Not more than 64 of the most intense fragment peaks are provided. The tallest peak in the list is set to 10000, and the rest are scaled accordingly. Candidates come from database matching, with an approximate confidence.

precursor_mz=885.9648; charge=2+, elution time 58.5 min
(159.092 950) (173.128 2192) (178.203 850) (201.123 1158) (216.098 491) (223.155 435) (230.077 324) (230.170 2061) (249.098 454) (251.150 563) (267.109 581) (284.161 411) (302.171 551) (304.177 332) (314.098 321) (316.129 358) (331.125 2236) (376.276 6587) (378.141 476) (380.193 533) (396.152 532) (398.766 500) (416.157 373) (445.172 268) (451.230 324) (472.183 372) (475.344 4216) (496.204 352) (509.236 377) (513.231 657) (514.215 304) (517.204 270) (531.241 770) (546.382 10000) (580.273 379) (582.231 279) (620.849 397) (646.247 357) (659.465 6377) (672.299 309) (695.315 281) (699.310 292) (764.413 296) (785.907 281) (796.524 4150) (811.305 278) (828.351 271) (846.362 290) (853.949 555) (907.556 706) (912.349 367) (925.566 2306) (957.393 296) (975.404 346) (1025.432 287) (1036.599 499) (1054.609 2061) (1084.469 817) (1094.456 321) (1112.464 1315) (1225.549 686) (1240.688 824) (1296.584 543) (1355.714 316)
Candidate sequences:
  SLTNDWEEHLAVK(+229.16) (prob. 0.99)
Elemental formula: C76[13C]4H124N19[15N]O25
Calculated mass: 1769.9151 Da
Precursor mass error: -0.0 ppm
Cleavages seen: 11 of 12
Protein's organism: Mus musculus
Residues the ladder does not order: S1-L2
Peak assignments: 376.276 y1 | 475.344 y2 | 546.382 y3 | 659.465 y4 | 796.524 y5 | 925.566 y6 | 1054.609 y7 | 1240.688 y8 | 620.849 y8^2 | 1355.714 y9 | 785.907 y11^2 | 201.123 b2 | 302.171 b3 | 531.241 b5 | 846.362 b7 | 975.404 b8 | 1112.464 b9 | 1225.549 b10 | 1296.584 b11 | 907.556 y6-H2O | 1036.599 y7-H2O | 284.161 b3-H2O | 513.231 b5-H2O | 514.215 b5-NH3 | 699.310 b6-H2O | 828.351 b7-H2O | 957.393 b8-H2O | 1094.456 b9-H2O | 173.128 a2 | 1084.469 a9 | 216.098 int(TN) | 223.155 int(HL-CO) | 230.077 int(ND) | 249.098 int(EH-H2O) | 251.150 int(HL) | 267.109 int(EH) | 316.129 int(WE) | 331.125 int(TND) | 378.141 int(EEH-H2O) | 380.193 int(EHL) | 396.152 int(EEH) | 416.157 int(NDW) | 445.172 int(WEE) | 451.230 int(EHLA) | 509.236 int(EEHL) | 517.204 int(TNDW) | 582.231 int(WEEH) | 159.092 imm(W) | 230.170 intact tag

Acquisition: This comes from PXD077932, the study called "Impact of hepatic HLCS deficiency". Species sampled: Mus musculus. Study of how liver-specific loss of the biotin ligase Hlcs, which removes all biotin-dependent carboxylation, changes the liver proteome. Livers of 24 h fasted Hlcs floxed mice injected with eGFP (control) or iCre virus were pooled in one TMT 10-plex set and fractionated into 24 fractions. The sample: run type: fraction series; material: liver; genotype: Hlcs floxed; time: 24 h fasted; tmt mix: eGFP-injected control and iCre-injected Hlcs liver knockout; fraction: 19. Cleavage enzyme: trypsin. Setup: Orbitrap Fusion Lumos, HCD.